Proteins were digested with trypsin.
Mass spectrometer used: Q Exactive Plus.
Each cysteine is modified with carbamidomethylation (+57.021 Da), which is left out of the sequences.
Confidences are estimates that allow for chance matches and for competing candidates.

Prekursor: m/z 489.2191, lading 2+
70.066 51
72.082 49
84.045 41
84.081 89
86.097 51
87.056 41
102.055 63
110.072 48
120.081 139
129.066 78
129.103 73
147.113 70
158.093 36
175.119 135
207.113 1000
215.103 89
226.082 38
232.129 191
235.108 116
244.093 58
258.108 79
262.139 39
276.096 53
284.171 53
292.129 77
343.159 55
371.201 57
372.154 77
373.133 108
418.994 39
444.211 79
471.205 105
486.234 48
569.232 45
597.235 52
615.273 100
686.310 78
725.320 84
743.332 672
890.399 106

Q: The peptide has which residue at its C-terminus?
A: That is lysine (K).

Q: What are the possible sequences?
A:
- SFGAEDSHK: 99%

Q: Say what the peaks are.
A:
147.11 → y1
284.17 → y2
371.20 → y3
486.23 → y4
615.27 → y5
686.31 → y6
743.33 → y7
890.40 → y8
235.11 → b2
292.13 → b3
129.10 → y1-18
725.32 → y7-18
207.11 → a2
129.07 → int. GA
258.11 → int. GAE
373.13 → int. GAED
84.05 → imm. E-18
84.08 → imm. K-17
102.06 → imm. E
110.07 → imm. H
120.08 → imm. F

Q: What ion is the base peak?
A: For m/z 207.113, the assignment is a2: the first 2 residues (SF), charge 1+, minus CO.

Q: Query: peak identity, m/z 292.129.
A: That peak, m/z 292.129, is b3: the first 3 residues (SFG), charge 1+.

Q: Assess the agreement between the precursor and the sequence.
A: A theoretical m/z of 489.2198 puts the error at -1.4 ppm.

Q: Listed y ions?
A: y1, y2, y3, y4, y5, y6, y7 and y8.